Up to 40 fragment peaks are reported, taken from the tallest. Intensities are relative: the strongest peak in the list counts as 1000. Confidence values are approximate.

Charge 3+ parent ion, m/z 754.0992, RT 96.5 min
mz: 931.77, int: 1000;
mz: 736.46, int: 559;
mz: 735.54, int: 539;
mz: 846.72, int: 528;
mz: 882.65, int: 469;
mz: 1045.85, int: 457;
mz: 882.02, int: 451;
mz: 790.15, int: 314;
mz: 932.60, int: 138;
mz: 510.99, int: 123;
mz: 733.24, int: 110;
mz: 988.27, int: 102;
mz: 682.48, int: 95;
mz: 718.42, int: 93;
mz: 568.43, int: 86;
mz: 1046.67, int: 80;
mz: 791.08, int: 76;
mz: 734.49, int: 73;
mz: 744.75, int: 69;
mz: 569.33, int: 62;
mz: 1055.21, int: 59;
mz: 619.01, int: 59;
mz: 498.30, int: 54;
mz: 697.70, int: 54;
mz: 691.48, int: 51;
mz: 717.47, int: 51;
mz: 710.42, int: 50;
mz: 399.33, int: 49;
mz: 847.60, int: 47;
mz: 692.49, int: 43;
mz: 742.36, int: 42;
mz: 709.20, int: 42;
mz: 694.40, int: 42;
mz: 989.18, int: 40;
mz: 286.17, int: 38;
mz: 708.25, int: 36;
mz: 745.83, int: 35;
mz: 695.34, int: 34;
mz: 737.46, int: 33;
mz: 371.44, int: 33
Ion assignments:
694.40 → y6
510.99 → y9^2
568.43 → y10^2
619.01 → y11^2
790.15 → y14^2
846.72 → y15^2
882.02 → y16^2
931.77 → y17^2
988.27 → y18^2
1045.85 → y19^2
735.54 → y20^3
286.17 → b3
399.33 → b4
498.30 → b5
682.48 → b7
733.24 → y13^2 or b14^2
Call: GIDIVAINDLTDPKTLAHLLK [confident]
Calculated mass: 2259.2838 Da
Mass error: -3.6 ppm
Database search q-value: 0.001
Organism: Borreliella burgdorferi
Measured neutral mass: 2259.276 Da
Order taken from the database: N8-L10, P13-T15, L16-K21

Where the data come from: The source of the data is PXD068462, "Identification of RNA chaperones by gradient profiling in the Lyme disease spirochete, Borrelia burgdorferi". The sample material stems from Borreliella burgdorferi. Experimental condition: run type: fraction series; strain: B31-5A4; material: cell lysate; medium: BSK-II medium; extract: glycerol gradient 10-40% fraction; fraction: fraction 5. The proteins underwent trypsin digestion. Acquisition: CID on LTQ Orbitrap Velos. MS2 resolution: low (0.5 m/z tolerance).